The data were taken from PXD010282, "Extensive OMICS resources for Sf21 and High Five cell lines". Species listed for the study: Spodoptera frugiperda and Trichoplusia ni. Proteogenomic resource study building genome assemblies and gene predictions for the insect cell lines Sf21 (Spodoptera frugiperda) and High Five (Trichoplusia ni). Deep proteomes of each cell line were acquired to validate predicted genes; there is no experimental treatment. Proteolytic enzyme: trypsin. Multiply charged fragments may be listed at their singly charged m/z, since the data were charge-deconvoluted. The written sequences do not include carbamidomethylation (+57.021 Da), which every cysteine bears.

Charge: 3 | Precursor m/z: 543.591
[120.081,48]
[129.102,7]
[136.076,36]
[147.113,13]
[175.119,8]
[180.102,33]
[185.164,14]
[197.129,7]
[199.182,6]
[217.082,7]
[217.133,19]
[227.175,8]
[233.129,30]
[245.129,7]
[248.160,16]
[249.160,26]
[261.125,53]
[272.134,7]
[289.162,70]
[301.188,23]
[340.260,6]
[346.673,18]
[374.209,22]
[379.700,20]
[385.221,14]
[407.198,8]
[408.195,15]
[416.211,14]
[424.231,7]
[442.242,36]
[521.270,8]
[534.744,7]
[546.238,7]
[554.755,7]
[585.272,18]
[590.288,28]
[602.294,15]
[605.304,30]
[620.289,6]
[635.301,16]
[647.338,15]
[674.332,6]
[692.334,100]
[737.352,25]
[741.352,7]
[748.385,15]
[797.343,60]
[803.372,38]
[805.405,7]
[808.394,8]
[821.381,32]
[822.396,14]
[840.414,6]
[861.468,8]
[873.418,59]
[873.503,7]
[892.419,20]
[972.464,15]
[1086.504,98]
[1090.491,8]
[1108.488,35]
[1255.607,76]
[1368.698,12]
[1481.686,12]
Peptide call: FPYLSEAESYGHTK, high
Explained intensity: 52% | Backbone bonds with an ion: 12 of 13 | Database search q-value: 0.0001 | Protein match: Uncharacterized protein LOC113503055 (LOC113503055, A0A7E5WIW9) | Residues: 53-66 | Order not shown by the fragments: S5-E6
Labelled peaks: 692.334 (y6+), 261.125 (internal PY), 120.081 (F immonium), 803.372 (y7-H2O+), 442.242 (y4+), 136.076 (Y immonium), 1108.488 (y10+), 821.381 (y7+), 605.304 (y5+), 233.129 (internal PY-CO), 590.288 (internal PYLSE), 737.352 (b6+), 374.209 (internal PYL), 892.419 (y8+), 217.133 (a2+), 346.673 (y6++), 248.160 (y2+), 408.195 (b3+), 602.294 (y11-H2O++), 385.221 (y3+), 147.113 (y1+), 1481.686 (y13+), 808.394 (b7+), 1090.491 (y10-H2O+), 521.270 (b4+), 741.352 (y13++), 546.238 (y10-NH3++), 129.102 (y1-H2O+), 217.082 (internal SE), 424.231 (y4-H2O+), 554.755 (y10++), 245.129 (b2+), 674.332 (y6-H2O+)